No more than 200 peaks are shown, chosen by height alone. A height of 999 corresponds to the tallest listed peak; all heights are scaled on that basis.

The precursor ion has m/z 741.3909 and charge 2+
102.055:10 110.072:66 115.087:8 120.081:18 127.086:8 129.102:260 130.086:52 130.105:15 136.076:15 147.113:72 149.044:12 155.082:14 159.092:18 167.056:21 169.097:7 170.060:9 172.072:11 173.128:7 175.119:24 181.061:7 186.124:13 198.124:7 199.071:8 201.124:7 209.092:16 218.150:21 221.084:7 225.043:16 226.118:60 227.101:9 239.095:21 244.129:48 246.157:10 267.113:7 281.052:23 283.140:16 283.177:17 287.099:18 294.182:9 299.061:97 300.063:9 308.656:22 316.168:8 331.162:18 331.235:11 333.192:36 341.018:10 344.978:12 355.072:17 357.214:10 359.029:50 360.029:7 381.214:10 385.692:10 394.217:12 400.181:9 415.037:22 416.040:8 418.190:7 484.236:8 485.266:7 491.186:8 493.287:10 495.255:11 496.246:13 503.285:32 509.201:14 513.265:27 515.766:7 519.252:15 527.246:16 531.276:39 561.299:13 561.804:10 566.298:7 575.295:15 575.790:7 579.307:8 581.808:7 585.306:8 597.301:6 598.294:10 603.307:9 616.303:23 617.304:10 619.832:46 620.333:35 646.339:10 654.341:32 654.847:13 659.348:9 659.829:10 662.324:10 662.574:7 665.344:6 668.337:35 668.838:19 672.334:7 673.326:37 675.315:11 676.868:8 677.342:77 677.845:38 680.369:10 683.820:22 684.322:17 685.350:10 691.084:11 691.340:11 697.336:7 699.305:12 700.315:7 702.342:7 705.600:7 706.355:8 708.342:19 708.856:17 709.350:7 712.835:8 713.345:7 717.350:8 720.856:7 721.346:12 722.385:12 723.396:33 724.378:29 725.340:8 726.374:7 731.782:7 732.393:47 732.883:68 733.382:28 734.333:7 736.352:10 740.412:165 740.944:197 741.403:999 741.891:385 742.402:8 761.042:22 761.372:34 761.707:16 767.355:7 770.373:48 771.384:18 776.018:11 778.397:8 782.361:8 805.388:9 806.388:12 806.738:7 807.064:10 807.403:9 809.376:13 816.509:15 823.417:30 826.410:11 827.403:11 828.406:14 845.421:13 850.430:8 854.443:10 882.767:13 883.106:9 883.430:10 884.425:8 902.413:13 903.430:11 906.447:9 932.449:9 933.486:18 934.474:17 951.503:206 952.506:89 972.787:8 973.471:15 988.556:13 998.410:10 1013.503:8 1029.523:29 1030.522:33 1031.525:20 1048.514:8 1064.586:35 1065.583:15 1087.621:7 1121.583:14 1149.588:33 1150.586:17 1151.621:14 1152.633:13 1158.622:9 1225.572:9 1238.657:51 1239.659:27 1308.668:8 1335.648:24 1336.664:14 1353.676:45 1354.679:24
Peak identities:
147.113 y1 +K
333.192 y2 +W
597.301 y4 +TY
854.443 y6 +TR
951.503 y7 +P
1064.586 y8 +L
1151.621 y9 +S
1238.657 y10 +S
619.832 y10(2+)
1353.676 y11 +D
677.342 y11(2+)
244.129 b2 +KD
331.162 b3 +S
418.190 b4 +S
531.276 b5 +L
1149.588 b10
575.295 b10(2+)
668.337 b11(2+) +W
129.102 y1-18
130.086 y1-17
316.168 y2-17
933.486 y7-18
934.474 y7-17
226.118 b2-18
227.101 b2-17
400.181 b4-18
513.265 b5-18
566.298 b10-18(2+)
659.829 b11-17(2+)
503.285 a5
732.883 parent-17(2+)
173.128 int. SL-28
201.124 int. SL
136.076 imm. Y
159.092 imm. W
130.105 y1-18+i
620.333 y10(2+)+i
668.838 b11(2+)+i
677.845 y11(2+)+i
733.382 parent-17(2+)+i
952.506 y7+i
1065.583 y8+i
1150.586 b10+i
1152.633 y9+i
1239.659 y10+i
1354.679 y11+i
Candidate sequences:
- KDSSLPTRTYWK	confident, 99%
Mods: none | Molecular formula: C67H104N18O20 | Calculated monoisotopic mass: 1480.7674 Da | Share of listed intensity explained: 31% | Species: Mus musculus | Neutral mass: 1480.767 Da | Residues whose order the peaks leave open: T7-R8, T9-Y10
Probably co-isolated: KGHAVGDIPGVRFK, 2+, precursor 740.92. Ions: b2 186.124, y2 294.182, b4 394.217, b5 493.287, y7 816.509, y9 988.556, y10 1087.621

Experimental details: Organism: Mus musculus. Protease: trypsin. Instrument: Q Exactive HF-X, HCD.